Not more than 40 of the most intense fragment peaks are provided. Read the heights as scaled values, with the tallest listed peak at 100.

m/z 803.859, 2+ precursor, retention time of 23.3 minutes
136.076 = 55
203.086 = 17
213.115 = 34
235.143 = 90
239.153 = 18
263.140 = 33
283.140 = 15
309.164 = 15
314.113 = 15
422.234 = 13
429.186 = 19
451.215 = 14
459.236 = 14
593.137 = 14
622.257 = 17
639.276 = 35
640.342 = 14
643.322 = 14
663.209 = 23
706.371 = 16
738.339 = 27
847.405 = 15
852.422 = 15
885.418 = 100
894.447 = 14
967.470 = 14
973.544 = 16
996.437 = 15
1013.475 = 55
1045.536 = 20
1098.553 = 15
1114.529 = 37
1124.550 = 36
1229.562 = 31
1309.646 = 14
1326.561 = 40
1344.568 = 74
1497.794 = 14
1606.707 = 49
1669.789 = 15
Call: YVDDTQFVRFDSD, probability 0.99
Molecular formula: C71H99N17O26 | Calculated monoisotopic mass: 1605.6947 Da | Matched intensity: 63% | Cleavages seen: 8 of 12 | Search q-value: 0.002 | Order taken from the database: Y1-V2, F10-D13
Annotated peaks: 885.418 = y7, 235.143 = a2, 1344.568 = y11, 1013.475 = y8, 136.076 = Y immonium, 1606.707 = prec, 1326.561 = y11-H2O, 1114.529 = y9, 1124.550 = b9, 639.276 = y5, 263.140 = b2, 1229.562 = y10, 738.339 = y6, 622.257 = y5-NH3, 996.437 = y8-NH3

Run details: The sample was taken from Homo sapiens. The spectra come from peptides that were not subjected to protease digestion. Spectrometer: TripleTOF 5600.